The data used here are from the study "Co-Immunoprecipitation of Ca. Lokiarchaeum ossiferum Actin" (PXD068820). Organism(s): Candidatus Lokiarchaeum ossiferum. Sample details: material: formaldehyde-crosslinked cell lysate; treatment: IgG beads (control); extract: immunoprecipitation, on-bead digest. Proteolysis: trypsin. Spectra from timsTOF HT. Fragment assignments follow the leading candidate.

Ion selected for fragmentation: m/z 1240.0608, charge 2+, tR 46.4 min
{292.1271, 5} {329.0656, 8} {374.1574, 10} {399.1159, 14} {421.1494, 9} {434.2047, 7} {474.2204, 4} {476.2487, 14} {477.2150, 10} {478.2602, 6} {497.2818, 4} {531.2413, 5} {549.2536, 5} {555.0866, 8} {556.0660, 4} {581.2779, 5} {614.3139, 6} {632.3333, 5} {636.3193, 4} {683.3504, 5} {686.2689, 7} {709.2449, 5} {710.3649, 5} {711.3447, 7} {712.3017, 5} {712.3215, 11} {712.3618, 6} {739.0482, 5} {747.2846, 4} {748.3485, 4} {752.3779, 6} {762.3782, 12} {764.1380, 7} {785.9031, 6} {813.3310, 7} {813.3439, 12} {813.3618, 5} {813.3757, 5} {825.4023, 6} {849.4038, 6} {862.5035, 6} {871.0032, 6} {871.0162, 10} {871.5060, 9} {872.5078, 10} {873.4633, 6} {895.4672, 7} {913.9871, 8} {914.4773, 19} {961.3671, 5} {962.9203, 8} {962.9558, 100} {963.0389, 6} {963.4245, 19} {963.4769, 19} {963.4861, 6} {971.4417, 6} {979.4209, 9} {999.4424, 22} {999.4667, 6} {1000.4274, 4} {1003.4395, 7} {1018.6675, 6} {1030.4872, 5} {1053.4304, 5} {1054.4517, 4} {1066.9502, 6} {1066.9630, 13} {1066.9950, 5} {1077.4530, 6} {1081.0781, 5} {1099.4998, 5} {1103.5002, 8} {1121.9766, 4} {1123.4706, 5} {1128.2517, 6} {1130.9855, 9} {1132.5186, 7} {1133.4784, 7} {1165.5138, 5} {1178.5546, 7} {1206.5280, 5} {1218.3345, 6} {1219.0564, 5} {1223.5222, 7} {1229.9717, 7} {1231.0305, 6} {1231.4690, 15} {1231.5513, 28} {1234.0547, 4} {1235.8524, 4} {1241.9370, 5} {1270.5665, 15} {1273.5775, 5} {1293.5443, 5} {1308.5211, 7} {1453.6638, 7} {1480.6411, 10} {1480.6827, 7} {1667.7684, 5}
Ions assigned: [(549.2536, "y5"), (712.3215, "y6"), (813.3618, "y7"), (999.4424, "y8"), (1270.5665, "y11"), (1066.9502, "y19²⁺"), (1130.9855, "y20²⁺"), (476.2487, "b4"), (710.3649, "b6"), (1480.6827, "b14"), (531.2413, "y5-H2O"), (1121.9766, "y20-H2O²⁺"), (1231.0305, "parent-H2O²⁺"), (1231.5513, "parent-NH3²⁺")]
Sequences that fit:
  AFKQ(+0.98)YANDNGVDGVWTYDDATK - 0.70
  AFKQYANDN(+0.98)GVDGVWTYDDATK - 0.10
  something unlisted - 0.20
Too few site-determining ions to place the modification firmly.
Precursor neutral mass: 2478.107 Da